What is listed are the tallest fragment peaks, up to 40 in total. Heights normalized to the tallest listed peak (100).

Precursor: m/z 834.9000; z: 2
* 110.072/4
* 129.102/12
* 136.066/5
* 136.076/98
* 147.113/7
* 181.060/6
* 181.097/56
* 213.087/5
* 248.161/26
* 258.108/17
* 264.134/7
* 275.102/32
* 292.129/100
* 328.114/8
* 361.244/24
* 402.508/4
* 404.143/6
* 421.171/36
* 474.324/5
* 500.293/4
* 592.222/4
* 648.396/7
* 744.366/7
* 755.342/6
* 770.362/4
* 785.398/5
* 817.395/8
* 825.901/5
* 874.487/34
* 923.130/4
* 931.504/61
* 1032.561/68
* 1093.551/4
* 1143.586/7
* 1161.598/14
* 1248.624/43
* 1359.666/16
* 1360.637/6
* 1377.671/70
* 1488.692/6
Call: YQESETGPESSIITK (confidence 0.99)
Molecular formula: C71H113N17O29 | Bond coverage: 11 of 14 | From protein: P2X purinoceptor 2 (P2RX2, Q9UBL9) | Residues: 67-81 | Organism: Homo sapiens
Annotation: {"y1-H2O": 129.10, "imm Y": 136.08, "y1": 147.11, "y2": 248.16, "QE internal": 258.11, "a2": 264.13, "b2-NH3": 275.10, "b2": 292.13, "y3": 361.24, "b3-NH3": 404.14, "b3": 421.17, "y4": 474.32, "y6": 648.40, "y14-H2O^2+": 744.37, "parent-H2O^2+": 825.90, "y8": 874.49, "y9": 931.50, "y10": 1032.56, "y11-H2O": 1143.59, "y11": 1161.60, "y12": 1248.62, "y13-H2O": 1359.67, "y13-NH3": 1360.64, "y13": 1377.67, "y14-NH3": 1488.69}

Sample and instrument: The sample analysed here came from Homo sapiens. Precursors were fragmented using HCD.